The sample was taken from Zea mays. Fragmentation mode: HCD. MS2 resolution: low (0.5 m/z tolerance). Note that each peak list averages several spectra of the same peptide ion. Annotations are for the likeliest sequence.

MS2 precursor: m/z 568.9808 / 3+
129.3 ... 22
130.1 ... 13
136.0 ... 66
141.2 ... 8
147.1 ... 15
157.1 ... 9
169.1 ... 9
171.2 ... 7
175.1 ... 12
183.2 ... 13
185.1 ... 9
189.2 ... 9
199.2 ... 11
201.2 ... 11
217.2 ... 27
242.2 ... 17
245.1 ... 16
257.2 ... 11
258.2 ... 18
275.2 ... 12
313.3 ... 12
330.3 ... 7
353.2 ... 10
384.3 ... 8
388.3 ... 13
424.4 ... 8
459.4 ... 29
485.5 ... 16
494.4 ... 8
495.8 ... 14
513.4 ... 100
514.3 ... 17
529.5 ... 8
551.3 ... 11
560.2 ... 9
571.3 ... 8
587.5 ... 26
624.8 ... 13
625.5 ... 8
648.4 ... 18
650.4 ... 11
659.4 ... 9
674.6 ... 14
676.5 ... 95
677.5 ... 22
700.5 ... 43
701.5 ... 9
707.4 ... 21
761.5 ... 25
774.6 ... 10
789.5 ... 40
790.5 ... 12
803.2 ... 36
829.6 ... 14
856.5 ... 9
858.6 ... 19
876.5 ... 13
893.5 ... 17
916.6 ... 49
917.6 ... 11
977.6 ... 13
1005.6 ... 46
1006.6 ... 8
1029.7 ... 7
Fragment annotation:
m/z 136.0: b2++
m/z 147.1: y1
m/z 257.2: b4++ or y2-H2O
m/z 258.2: y2-NH3
m/z 275.2: y2
m/z 384.3: b3
m/z 388.3: y3
m/z 459.4: y4
m/z 494.4: b8-H2O++
m/z 513.4: b4
m/z 514.3: b4 M+1
m/z 560.2: b9++
m/z 587.5: y5
m/z 648.4: a5
m/z 650.4: b11-H2O++
m/z 659.4: b11++ or b5-NH3
m/z 676.5: b5
m/z 677.5: b5 M+1
m/z 700.5: y6
m/z 701.5: y6 M+1
m/z 761.5: a6
m/z 789.5: b6
m/z 790.5: b6 M+1
m/z 829.6: y7
m/z 858.6: b7-H2O
m/z 876.5: b7
m/z 916.6: y8
m/z 917.6: y8 M+1
m/z 1005.6: b8
m/z 1006.6: b8 M+1
m/z 1029.7: y9
Ranked matches:
  RLNEYLSELQALQK (0.99)
PTMs: none | Theoretical neutral mass: 1703.9206 Da | Residues the ladder does not order: R1-L2